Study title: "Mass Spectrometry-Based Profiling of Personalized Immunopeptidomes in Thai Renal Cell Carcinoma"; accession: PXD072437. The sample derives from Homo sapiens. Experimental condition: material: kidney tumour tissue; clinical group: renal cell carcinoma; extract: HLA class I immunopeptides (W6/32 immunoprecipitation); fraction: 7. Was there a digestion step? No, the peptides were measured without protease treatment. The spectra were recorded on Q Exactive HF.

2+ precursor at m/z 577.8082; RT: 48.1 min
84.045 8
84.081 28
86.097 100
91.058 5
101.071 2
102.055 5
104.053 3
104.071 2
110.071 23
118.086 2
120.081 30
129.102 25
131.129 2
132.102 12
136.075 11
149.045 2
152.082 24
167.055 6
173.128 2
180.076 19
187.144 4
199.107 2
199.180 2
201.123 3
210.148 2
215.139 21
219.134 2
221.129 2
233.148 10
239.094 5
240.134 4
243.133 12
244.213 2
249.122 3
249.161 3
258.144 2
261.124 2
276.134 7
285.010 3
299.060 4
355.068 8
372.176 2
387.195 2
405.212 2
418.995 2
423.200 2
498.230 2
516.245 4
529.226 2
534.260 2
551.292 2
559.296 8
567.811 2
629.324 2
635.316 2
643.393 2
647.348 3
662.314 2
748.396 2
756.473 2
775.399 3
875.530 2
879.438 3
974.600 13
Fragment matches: 132.102: y1 +L, 233.148: y2 +T, 243.133: b2 +IE, 372.176: b3 +E, 647.348: b5 +KF, 775.399: b6 +Q, 629.324: b5-H2O, 215.139: a2, 221.129: int(FT-CO), 240.134: int(EK-H2O), 249.122: int(FT), 258.144: int(EK), 276.134: int(FQ), 405.212: int(EKF), 423.200: int(FQF), 84.045: Imm-E-H2O, 84.081: Imm-K-NH3, 86.097: Imm-L/I, 101.071: Imm-Q, 102.055: Imm-E, 120.081: Imm-F
Rank 1: IEEKFQFTL, 98%
Modifications: none | Molecular formula: C55H83N11O16 | Neutral mass: 1153.602 Da